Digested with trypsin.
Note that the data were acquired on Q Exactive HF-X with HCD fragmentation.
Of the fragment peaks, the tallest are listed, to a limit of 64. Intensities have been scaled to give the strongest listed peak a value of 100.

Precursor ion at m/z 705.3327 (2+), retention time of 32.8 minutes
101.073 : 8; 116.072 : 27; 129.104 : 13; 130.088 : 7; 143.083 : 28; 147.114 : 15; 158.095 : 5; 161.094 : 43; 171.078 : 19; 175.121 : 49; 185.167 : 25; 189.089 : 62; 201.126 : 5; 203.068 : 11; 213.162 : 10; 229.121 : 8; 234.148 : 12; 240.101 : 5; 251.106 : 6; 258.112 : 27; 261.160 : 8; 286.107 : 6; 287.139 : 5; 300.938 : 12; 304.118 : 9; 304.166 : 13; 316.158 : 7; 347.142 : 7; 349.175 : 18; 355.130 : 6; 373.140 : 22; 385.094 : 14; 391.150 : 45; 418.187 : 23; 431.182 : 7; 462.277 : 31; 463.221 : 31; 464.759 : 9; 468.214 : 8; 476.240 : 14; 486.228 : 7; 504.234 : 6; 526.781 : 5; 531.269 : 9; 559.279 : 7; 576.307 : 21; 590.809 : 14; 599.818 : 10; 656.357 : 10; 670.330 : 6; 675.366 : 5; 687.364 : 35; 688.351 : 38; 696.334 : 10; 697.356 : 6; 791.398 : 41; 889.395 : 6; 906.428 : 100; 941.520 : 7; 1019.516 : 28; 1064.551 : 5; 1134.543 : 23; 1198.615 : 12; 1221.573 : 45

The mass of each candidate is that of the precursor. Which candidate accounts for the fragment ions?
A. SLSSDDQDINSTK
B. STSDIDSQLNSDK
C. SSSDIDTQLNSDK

Best fit: B
Tally of matched b and y ions: 2 for A, 12 for B and 4 for C.

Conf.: 99%
Fragment assignments:
101.073	imm Q
129.104	y1-H2O
130.088	y1-NH3
147.114	y1
161.094	a2
171.078	b2-H2O
189.089	b2
201.126	DI-CO internal
203.068	SD internal
229.121	DI internal
258.112	b3-H2O
286.107	TSD-H2O internal
304.118	TSD internal
349.175	y3
373.140	b4-H2O
391.150	b4
431.182	SDID internal
463.221	y4
476.240	a5
486.228	b5-H2O
504.234	b5
559.279	y5-NH3
576.307	y5
791.398	y7
889.395	y8-NH3
906.428	y8
1019.516	y9
1134.543	y10
1221.573	y11